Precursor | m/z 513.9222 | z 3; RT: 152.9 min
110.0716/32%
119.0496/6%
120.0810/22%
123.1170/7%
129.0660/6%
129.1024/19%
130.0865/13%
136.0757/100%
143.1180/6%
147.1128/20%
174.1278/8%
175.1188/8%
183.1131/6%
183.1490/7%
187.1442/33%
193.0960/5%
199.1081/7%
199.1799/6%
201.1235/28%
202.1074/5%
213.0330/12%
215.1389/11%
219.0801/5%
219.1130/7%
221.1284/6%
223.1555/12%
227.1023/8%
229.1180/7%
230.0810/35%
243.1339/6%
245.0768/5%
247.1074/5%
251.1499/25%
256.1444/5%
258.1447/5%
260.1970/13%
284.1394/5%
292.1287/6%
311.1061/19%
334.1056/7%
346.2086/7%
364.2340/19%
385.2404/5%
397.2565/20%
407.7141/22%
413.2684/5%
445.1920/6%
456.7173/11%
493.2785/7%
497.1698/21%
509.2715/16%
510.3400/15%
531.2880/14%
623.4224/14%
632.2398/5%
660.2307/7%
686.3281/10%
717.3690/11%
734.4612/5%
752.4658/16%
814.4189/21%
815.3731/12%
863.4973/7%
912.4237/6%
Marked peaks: {"147.11": "y1 +K", "260.20": "y2 +I", "397.26": "y3 +H", "510.34": "y4 +L", "623.42": "y5 +L", "752.47": "y6 +E", "311.11": "b2 +YM[Oxidation]", "497.17": "b4 +AD", "660.23": "b5 +Y", "129.10": "y1-H2O", "130.09": "y1-NH3", "734.46": "y6-H2O", "863.50": "y7-NH3", "247.11": "b2-CH4SO", "632.24": "a5", "334.11": "int. M[Oxidation]AD", "364.23": "int. LLH", "493.28": "int. ELLH", "110.07": "imm(H)", "136.08": "imm(Y)"}
Candidate: YM[Oxidation]ADYQELLHIK 99%
Elemental formula: C70H106N16O21S; Calculated mass: 1538.7439 Da; Error: +0.6 ppm; Explained intensity: 44%; Neutral mass: 1538.745 Da

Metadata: Organism: Danio rerio. Sample conditions: material: whole brain homogenate. Proteins were proteolysed with trypsin. The instrument used was Q Exactive.